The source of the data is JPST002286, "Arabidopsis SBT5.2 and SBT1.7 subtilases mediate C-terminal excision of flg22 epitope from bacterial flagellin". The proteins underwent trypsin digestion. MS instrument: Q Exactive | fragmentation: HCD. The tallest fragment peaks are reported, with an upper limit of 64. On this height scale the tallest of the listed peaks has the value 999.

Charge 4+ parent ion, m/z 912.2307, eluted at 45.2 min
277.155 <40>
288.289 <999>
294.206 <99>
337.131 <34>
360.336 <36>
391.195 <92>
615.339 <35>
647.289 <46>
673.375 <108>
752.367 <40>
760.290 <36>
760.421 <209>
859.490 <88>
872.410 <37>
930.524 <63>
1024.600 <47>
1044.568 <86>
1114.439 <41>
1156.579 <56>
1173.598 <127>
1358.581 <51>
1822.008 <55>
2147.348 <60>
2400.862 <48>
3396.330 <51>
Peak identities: y8 at 760.421 | y9 +V at 859.490 | y10 +A at 930.524 | y11 +N at 1044.568 | y12 +E at 1173.598 | b2 +YI at 277.155 | b3 +N at 391.195 | y12-17 at 1156.579 | b8-17 at 872.410
Candidate: YINVGNEVKPSVGGFLLQAMQNIENAVSGAGLEVK (confidence 60%)